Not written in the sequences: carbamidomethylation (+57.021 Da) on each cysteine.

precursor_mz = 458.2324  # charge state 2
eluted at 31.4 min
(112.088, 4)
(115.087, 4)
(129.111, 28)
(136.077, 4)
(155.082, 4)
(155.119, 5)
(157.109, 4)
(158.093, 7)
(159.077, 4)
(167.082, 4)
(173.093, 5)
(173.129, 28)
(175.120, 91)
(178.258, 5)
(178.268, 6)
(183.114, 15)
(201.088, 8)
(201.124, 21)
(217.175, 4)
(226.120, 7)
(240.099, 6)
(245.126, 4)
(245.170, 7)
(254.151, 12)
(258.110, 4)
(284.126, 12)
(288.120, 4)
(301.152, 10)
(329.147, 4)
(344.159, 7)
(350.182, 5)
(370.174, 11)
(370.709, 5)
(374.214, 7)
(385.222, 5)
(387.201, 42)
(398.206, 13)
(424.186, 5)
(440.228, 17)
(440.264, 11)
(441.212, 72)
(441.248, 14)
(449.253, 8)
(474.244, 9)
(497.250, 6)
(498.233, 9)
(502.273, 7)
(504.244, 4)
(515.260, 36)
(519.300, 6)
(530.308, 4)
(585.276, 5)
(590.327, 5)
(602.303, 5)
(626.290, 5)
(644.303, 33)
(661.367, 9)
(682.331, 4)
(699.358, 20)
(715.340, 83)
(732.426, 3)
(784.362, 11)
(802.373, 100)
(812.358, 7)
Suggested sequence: LSAEQPDR
Probability correct: 0.99
Modifications: none
Elemental formula: C37H62N12O15
Calculated monoisotopic mass: 914.4458 Da
Explained intensity: 61%
Backbone bonds with an ion: 6 of 7
Taxon: Rhizobium etli
Measured neutral mass: 914.450 Da
Stretches of unproven order: P6-D7
Fragment matches:
y7 802.37
y1 175.12
y6 715.34
y3 387.20
y4 515.26
y5 644.30
a2 173.13
b2 201.12
b2-18 183.11
b3-18 254.15
y7-18 784.36
y3-17 370.17
y4-17 498.23
int(AE) 201.09
y1-17 158.09
int(QP) 226.12
y4-18 497.25
int(EQ-18) 240.10
y5-18 626.29
int(AE-28) 173.09
int(EQ) 258.11
int(SA) 159.08
R-17 immonium 112.09
y1-18 157.11
int(AEQ) 329.15
int(SAE) 288.12

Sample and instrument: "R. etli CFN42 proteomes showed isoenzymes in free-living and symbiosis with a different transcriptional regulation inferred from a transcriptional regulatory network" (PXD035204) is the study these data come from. Sample species: Rhizobium etli CFN 42. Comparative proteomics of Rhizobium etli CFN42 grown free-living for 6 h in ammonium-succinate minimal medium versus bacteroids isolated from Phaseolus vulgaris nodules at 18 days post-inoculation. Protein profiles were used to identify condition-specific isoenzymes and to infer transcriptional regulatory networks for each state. Experimental condition: strain: CFN42; material: bacteroids from root nodules; setting: symbiosis with Phaseolus vulgaris; time: 18 days post-inoculation. The peptides come from proteins digested with trypsin. Data were collected with HCD fragmentation on LTQ.